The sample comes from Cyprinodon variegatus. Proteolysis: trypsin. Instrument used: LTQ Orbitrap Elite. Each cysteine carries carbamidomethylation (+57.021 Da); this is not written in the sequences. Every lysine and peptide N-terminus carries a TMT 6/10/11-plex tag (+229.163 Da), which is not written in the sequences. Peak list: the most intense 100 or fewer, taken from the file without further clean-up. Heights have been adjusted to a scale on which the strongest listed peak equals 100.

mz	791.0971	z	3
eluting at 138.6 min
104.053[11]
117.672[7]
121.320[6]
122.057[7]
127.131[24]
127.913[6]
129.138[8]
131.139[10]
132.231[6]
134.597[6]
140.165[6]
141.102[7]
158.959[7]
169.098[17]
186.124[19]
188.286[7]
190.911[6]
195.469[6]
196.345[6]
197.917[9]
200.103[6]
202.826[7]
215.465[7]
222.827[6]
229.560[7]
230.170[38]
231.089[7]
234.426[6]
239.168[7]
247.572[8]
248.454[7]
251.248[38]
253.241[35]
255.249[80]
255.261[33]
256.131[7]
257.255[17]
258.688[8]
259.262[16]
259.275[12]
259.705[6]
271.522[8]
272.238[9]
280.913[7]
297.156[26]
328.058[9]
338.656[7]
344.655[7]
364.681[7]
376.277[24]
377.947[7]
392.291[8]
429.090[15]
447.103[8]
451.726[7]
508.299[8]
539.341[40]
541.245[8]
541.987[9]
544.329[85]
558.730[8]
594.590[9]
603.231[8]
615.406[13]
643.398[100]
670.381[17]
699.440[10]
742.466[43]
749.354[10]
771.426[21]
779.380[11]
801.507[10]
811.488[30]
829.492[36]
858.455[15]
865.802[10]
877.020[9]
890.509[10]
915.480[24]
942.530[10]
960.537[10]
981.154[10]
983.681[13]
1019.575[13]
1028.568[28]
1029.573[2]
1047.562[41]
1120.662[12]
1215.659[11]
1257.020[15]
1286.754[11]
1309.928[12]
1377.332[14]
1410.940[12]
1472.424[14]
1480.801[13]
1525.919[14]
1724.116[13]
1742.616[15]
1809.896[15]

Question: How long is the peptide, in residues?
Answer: Length: 19 residues.

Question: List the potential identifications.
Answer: SAGVVVSMSPAQLGSTMYK
Probability: 99%

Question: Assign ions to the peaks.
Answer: 643.398 -> b5; 544.329 -> b4; 742.466 -> b6; 1047.562 -> b9; 539.341 -> y2; 230.170 -> intact tag; 829.492 -> b7; 811.488 -> b7-H2O; 1028.568 -> y7; 297.156 -> int(PAQ); 376.277 -> y1; 127.131 -> reporter; 915.480 -> y6; 771.426 -> y4; 670.381 -> y3; 858.455 -> y5; 615.406 -> a5; 1019.575 -> a9; 104.053 -> Imm-M; 1215.659 -> b11; 942.530 -> b8-H2O; 801.507 -> a7; 131.139 -> reporter; 960.537 -> b8; 129.138 -> reporter; 256.131 -> int(SPA); 1029.573 -> y7 13C

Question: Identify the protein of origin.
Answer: Succinate--CoA ligase [ADP/GDP-forming] subunit alpha, mitochondrial (SUCLG1, A0A3Q2CYA6), residues 298 to 316.

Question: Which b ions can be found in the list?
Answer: b4, b5, b6, b7, b8, b9 and b11.